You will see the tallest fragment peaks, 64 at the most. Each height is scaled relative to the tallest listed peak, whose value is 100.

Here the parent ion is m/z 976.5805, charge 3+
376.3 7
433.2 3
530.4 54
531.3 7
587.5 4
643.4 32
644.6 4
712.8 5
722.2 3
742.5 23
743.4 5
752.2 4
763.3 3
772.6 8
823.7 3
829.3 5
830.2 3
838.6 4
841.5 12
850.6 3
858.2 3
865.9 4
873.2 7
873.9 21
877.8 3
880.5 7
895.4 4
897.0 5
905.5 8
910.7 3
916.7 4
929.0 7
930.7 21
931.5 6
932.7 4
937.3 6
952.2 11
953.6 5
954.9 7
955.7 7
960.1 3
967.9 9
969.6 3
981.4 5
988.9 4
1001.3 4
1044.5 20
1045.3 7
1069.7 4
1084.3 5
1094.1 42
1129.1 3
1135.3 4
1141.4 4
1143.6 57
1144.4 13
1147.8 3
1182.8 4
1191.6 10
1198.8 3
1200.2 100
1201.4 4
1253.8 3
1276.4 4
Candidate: [TMT6plex]-K[TMT6plex]PLLESGTTGTMANVQVVLPGK[TMT6plex] (0.99)
Modified residues: a TMT 6/10/11-plex tag on the N-terminus, a TMT 6/10/11-plex tag on K1 and a TMT 6/10/11-plex tag on K22
Chemical formula: C122[13C]12H230N29[15N]3O37S
Monoisotopic mass: 2926.7134 Da
Precursor error: +2.1 ppm
Cleavages seen: 13 of 21
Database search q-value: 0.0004
Protein's organism: Paratrimastix pyriformis
Precursor neutral mass: 2926.720 Da
Annotated peaks:
y1+: 376.3
y2+: 433.2
y3+: 530.4
y3+ 13C: 531.3
b1+: 587.5
y4+: 643.4
y5+: 742.5
y6+: 841.5
y15++: 873.2
b13++: 873.9
b4+: 910.7
b14++: 930.7
y7+: 969.6
b16++: 1044.5
b17++: 1094.1
b18++: 1143.6
y9+: 1182.8
b19++: 1200.2
y10+: 1253.8

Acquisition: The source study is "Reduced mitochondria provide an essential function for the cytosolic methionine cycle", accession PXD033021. Sample origin: Paratrimastix pyriformis. Recorded for this sample: material: cells; tmt channels: differential centrifugation subcellular fractions (LOPIT). Proteolytic enzyme: trypsin. The spectra come from Orbitrap Fusion, and fragmentation was by CID. Expect fragment mass errors of up to 0.5 m/z.